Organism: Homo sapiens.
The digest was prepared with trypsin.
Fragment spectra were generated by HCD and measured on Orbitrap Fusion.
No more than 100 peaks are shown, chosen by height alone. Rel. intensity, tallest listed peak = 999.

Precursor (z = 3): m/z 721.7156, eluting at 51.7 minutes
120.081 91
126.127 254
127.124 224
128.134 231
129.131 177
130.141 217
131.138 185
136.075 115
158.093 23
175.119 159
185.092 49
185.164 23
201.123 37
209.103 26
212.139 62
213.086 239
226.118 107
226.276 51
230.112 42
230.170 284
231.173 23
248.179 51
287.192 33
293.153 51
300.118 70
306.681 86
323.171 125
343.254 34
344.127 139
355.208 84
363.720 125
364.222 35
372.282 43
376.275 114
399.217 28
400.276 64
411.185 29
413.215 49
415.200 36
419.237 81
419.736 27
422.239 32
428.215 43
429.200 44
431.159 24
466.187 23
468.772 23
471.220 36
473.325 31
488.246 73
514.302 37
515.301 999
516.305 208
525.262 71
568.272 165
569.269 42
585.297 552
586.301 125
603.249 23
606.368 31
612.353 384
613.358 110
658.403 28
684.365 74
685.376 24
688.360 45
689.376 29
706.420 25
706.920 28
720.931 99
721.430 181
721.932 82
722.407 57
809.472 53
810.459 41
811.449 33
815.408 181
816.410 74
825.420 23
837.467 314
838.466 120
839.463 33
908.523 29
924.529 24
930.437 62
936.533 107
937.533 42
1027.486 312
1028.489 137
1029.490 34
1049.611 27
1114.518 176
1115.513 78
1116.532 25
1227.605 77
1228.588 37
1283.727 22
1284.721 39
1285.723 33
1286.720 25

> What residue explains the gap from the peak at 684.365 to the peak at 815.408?
The match is methionine (M): gap 131.043, residue mass 131.040.

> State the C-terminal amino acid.
Arginine, R.

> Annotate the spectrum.
y1+ +R (175.119), y4+ +PSE (488.246), y5+ +P (585.297), y5++ (293.153), y6+ +V (684.365), y7+ +M (815.408), y8+ +D (930.437), y9+ +P (1027.486), y10+ +S (1114.518), y11+ +L (1227.605), b1+ +[TMT6plex]-G (287.192), b2+ +I (400.276), b3+ +D (515.301), b4+ +P (612.353), b6+ +PQ (837.467), b7+ +V (936.533), b8+ +L (1049.611), y1-NH3+ (158.093), y4-NH3+ (471.220), y5-NH3+ (568.272), a2+ (372.282), a6+ (809.472), internal SP (185.092), internal LS (201.123), internal DP (213.086), internal PQ (226.118), internal SPD (300.118), internal PPQ (323.171), internal PDM (344.127), internal PPSE (411.185), internal PPQV (422.239), internal SPDM (431.159), intact tag (230.170), reporter (126.127), reporter (127.124), reporter (128.134), reporter (129.131), reporter (130.141), reporter (131.138), intact tag isotope (231.173), b3+ isotope (516.305), y5+ isotope (586.301), b4+ isotope (613.358), y7+ isotope (816.410), b6+ isotope (838.466), b6+ 2nd isotope (839.463), b7+ isotope (937.533), y9+ isotope (1028.489), y9+ 2nd isotope (1029.490), y10+ isotope (1115.513)

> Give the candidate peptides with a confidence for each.
[TMT6plex]-GIDPPQVLSPDMVPPSER (secure)